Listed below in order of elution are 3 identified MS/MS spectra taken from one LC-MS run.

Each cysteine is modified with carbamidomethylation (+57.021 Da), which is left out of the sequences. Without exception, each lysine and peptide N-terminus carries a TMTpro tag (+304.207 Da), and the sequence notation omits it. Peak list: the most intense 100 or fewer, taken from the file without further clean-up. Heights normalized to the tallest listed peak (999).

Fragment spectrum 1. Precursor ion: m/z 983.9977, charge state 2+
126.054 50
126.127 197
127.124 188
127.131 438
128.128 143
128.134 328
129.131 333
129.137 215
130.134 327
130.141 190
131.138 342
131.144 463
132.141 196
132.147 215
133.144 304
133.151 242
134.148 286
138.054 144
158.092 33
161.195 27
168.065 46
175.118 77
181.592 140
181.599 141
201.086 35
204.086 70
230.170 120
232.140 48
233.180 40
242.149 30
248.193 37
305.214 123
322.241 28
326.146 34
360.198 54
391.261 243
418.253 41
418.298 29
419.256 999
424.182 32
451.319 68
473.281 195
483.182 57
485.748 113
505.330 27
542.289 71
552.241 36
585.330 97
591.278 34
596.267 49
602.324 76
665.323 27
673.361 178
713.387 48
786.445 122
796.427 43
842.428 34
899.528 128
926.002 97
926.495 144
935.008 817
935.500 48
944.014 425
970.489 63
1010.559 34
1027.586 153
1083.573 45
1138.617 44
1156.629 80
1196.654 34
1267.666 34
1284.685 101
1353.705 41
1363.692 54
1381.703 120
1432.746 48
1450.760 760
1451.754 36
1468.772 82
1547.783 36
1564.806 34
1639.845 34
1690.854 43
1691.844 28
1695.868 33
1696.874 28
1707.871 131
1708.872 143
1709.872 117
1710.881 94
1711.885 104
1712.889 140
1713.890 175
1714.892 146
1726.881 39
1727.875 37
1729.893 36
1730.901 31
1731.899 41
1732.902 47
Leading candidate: NPS(+79.97)QEQLIAELQGR - almost certain
Modified residues: phosphorylation on S3; Calculated mass: 1965.9846 Da; Bonds covered: 12 of 13; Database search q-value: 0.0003; Taxon: Mus musculus
Peak annotations:
reporter ion	126.127
reporter ion	127.124
reporter ion	127.131
reporter ion	128.128
reporter ion	128.134
reporter ion	129.131
reporter ion	129.137
reporter ion	130.134
reporter ion	130.141
reporter ion	131.138
reporter ion	131.144
reporter ion	132.141
reporter ion	132.147
reporter ion	133.144
reporter ion	133.151
reporter ion	134.148
y1-NH3	158.092
y1	175.118
int(AE)	201.086
y2	232.140
int(QL)	242.149
whole tag	305.214
y3	360.198
a1	391.261
b1	419.256
y4	473.281
b3-H3PO4	585.330
y5	602.324
y6	673.361
b4-H3PO4	713.387
y7	786.445
b5-H3PO4	842.428
y8	899.528
prec-H3PO4(2+)	935.008
b6-H3PO4	970.489
y9-NH3	1010.559
y9	1027.586
b7-H3PO4	1083.573
y10-H2O	1138.617
y10	1156.629
b8-H3PO4	1196.654
y11-NH3	1267.666
y11	1284.685
y12-H3PO4	1353.705
y13-H3PO4	1450.760
y13-H3PO4+i	1451.754

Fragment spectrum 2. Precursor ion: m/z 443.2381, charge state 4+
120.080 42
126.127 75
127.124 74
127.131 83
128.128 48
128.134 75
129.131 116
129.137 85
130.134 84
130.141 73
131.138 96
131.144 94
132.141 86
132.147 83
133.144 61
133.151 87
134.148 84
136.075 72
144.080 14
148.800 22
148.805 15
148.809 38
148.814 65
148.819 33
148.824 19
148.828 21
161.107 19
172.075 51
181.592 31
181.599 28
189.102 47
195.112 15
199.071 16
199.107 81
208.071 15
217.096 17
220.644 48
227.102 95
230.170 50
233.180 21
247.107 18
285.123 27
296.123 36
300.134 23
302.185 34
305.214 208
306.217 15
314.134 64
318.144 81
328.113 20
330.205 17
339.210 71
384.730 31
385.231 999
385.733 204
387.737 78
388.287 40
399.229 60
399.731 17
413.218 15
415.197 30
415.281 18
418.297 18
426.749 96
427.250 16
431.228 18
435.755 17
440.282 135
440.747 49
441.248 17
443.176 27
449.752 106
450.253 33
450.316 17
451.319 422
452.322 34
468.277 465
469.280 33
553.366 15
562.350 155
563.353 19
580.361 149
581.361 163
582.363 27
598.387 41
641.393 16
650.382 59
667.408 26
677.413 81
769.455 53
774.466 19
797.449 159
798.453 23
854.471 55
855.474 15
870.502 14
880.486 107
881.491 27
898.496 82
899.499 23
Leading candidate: YLS(+79.97)FTPPEK - highly likely
Modified residues: phosphorylation on S3; Calculated mass: 1768.9298 Da; Bonds covered: 6 of 8; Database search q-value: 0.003; Taxon: Mus musculus
Peak annotations:
immonium F	120.080
reporter ion	126.127
reporter ion	127.124
reporter ion	127.131
reporter ion	128.128
reporter ion	128.134
reporter ion	129.131
reporter ion	129.137
reporter ion	130.134
reporter ion	130.141
reporter ion	131.138
reporter ion	131.144
reporter ion	132.141
reporter ion	132.147
reporter ion	133.144
reporter ion	133.151
reporter ion	134.148
immonium Y	136.075
whole tag	305.214
whole tag+i	306.217
y3-H2O(2+)	330.205
y3(2+)	339.210
y4(2+)	387.737
a1	440.282
y1	451.319
y1+i	452.322
b1	468.277
b1+i	469.280
a2	553.366
y2-H2O	562.350
y2-H2O+i	563.353
y2	580.361
b2	581.361
b2+i	582.363
b3-H3PO4	650.382
y3	677.413
y4	774.466
b4-H3PO4	797.449
b4-H3PO4+i	798.453
b5-H3PO4	898.496
b5-H3PO4+i	899.499

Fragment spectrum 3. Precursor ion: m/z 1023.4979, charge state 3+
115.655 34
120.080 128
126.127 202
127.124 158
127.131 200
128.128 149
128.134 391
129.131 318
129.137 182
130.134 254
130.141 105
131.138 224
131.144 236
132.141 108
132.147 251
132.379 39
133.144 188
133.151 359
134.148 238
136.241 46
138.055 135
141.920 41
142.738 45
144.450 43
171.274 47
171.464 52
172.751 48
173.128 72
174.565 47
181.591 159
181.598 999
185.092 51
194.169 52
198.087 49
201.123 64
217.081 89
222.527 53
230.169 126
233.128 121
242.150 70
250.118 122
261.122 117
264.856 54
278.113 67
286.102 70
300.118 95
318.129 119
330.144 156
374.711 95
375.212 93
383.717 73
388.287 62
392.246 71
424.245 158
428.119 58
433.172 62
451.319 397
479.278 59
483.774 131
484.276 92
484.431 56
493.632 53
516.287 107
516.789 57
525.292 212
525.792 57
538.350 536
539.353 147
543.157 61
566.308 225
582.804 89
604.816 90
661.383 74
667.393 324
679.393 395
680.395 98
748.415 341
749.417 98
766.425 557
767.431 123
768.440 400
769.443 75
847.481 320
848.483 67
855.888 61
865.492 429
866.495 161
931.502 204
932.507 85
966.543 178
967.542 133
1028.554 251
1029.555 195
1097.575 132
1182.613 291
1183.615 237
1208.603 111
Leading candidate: SSSLSVTTDFSESLQS(+79.97)PYTESK - highly likely
Modified residues: phosphorylation on S16; Calculated mass: 3067.4772 Da; Bonds covered: 14 of 21; Taxon: Mus musculus
Peak annotations:
immonium F	120.080
reporter ion	126.127
reporter ion	127.124
reporter ion	127.131
reporter ion	128.128
reporter ion	128.134
reporter ion	129.131
reporter ion	129.137
reporter ion	130.134
reporter ion	130.141
reporter ion	131.138
reporter ion	131.144
reporter ion	132.141
reporter ion	132.147
reporter ion	133.144
reporter ion	133.151
reporter ion	134.148
int(SL-CO)	173.128
int(SL)	201.123
int(TD)	217.081
int(PY-CO)	233.128
int(LQ)	242.150
int(PY)	261.122
int(TTD-H2O)	300.118
int(TTD)	318.129
b1	392.246
int(S(+79.97)PY)	428.119
y1	451.319
b2	479.278
y2	538.350
y2+i	539.353
b3	566.308
b4-H2O	661.383
y3	667.393
b4	679.393
b4+i	680.395
b5-H2O	748.415
b5-H2O+i	749.417
b5	766.425
b5+i	767.431
y4	768.440
y4+i	769.443
b6-H2O	847.481
b6-H2O+i	848.483
b6	865.492
b6+i	866.495
y5	931.502
y5+i	932.507
b7	966.543
b7+i	967.542
y6	1028.554
y6+i	1029.555
y7-H3PO4	1097.575
b9	1182.613
b9+i	1183.615

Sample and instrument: The analysed material came from Mus musculus. Sample details: strain: Collaborative Cross strains (mixed in multiplex); material: heart; treatment: fasted 6 hours; extract: Fe-NTA phosphopeptide enrichment; multiplexed samples: male and female mice of 58 Collaborative Cross strains plus pooled reference. The peptides result from digestion with trypsin. Peptide fragmentation: HCD.